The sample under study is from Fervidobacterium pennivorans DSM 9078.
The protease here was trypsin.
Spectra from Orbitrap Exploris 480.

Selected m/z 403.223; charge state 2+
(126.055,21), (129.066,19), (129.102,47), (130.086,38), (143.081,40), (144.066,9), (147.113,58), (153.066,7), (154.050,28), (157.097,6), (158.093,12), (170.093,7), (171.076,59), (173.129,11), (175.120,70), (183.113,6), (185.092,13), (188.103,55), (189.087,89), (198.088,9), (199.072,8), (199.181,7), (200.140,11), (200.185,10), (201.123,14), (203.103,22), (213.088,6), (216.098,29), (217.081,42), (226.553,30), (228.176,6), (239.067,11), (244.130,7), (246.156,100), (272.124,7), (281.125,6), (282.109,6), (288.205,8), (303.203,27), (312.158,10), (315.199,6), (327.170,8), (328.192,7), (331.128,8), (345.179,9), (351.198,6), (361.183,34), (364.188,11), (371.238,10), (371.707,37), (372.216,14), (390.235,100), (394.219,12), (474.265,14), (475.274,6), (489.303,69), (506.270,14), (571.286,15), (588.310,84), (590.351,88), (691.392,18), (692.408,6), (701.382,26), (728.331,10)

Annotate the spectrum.
147.113  y1
303.203  y3
390.235  y4
489.303  y5
590.351  y6
691.392  y7
216.098  b2
129.102  y1-H2O
130.086  y1-NH3
198.088  b2-H2O
199.072  b2-NH3
188.103  a2
394.219  prec-H2O^2
244.130  int. VSG
345.179  int. TVSG

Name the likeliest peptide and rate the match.
NTTVSGVK
Chance of being right: 0.99

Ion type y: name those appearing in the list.
y1, y3, y4, y5, y6 and y7.

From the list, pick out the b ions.
b2.

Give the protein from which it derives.
Uncharacterized protein (Ferpe_1999, H9UEV4), residues 609 to 616.

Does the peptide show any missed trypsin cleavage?
Count: 0.